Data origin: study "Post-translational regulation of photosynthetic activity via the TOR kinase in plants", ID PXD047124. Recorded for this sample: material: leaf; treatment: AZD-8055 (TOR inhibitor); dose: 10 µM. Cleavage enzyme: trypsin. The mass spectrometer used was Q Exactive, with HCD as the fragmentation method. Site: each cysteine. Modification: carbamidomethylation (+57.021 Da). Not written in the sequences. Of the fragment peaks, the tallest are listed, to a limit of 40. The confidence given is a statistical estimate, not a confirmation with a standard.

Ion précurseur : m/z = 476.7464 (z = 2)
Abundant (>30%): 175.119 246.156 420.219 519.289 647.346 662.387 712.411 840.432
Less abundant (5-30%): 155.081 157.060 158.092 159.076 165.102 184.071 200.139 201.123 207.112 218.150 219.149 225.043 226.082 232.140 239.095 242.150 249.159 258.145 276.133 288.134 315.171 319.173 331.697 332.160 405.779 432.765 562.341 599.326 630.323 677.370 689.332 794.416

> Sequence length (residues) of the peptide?
Residues: 9.

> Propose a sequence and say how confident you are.
ASFQVTSGR
Est. probability: 0.99

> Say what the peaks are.
175.119: y1, 232.140: y2, 319.173: y3, 420.219: y4, 519.289: y5, 647.346: y6, 794.416: y7, 159.076: b2, 158.092: y1-NH3, 630.323: y6-NH3, 315.171: y6-H2O++, 288.134: b3-H2O, 201.123: int(VT), 276.133: int(FQ)

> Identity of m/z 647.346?
Ion y6 is the peak at m/z 647.346: the last 6 residues (QVTSGR), charge 1+.